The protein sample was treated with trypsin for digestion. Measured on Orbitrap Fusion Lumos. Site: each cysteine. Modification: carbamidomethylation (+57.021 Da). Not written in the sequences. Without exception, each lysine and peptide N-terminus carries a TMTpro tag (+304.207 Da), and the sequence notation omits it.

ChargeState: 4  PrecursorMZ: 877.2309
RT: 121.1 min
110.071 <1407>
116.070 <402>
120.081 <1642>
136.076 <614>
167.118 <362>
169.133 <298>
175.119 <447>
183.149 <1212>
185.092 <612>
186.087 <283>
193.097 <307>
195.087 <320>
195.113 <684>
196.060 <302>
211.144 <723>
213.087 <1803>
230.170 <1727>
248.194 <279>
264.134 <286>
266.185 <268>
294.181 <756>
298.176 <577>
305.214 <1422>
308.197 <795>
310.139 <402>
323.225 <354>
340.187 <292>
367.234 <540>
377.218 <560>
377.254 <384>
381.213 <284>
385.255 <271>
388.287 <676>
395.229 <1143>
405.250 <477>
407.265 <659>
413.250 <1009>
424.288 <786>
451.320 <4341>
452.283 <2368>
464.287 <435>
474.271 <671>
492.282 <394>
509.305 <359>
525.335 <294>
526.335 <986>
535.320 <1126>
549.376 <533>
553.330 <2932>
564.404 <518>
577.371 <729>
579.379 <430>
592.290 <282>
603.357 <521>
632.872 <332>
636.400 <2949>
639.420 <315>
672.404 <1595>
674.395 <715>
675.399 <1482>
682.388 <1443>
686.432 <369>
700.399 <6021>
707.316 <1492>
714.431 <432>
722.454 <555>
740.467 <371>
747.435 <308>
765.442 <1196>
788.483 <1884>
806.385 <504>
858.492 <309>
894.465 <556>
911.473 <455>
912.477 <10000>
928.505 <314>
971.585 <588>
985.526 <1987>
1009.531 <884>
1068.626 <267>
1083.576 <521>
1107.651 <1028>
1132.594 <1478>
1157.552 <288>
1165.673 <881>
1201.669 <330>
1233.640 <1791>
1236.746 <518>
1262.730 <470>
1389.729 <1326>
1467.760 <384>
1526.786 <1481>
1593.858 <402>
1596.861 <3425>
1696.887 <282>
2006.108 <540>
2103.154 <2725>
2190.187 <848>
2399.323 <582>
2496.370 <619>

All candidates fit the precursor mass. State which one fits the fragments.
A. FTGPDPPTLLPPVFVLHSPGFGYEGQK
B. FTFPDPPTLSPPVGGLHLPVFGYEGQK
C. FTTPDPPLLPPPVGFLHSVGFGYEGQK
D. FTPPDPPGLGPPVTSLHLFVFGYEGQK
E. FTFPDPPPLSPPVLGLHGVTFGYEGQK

E
b and y ion matches: 9 for A, 12 for B, 9 for C, 10 for D and 19 for E.

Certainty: high
Peaks accounted for: 451.32 -> y1; 579.38 -> y2; 636.40 -> y3; 765.44 -> y4; 928.51 -> y5; 985.53 -> y6; 1132.59 -> y7; 1233.64 -> y8; 1389.73 -> y10; 1526.79 -> y11; 1696.89 -> y13; 2006.11 -> y16; 2103.15 -> y17; 2190.19 -> y18; 452.28 -> b1; 553.33 -> b2; 700.40 -> b3; 912.48 -> b5; 1009.53 -> b6; 747.44 -> y4-H2O; 911.47 -> y5-NH3; 535.32 -> b2-H2O; 682.39 -> b3-H2O; 894.47 -> b5-H2O; 424.29 -> a1; 525.34 -> a2; 672.40 -> a3; 167.12 -> int PP-CO; 183.15 -> int PL-CO; 185.09 -> int SP; 186.09 -> int GQ; 195.09 -> int HG; 195.11 -> int PP; 211.14 -> int PL; 213.09 -> int PD; 294.18 -> int PPV; 298.18 -> int PLS; 308.20 -> int PPL; 310.14 -> int PDP; 367.23 -> int PVLG; 381.21 -> int SPPV; 395.23 -> int PPLS; 405.25 -> int PPPL; 407.27 -> int PPVL; 464.29 -> int PPVLG; 492.28 -> int PPPLS; 577.37 -> int PPVLGL; 110.07 -> immonium H; 120.08 -> immonium F; 136.08 -> immonium Y; 305.21 -> cleaved tag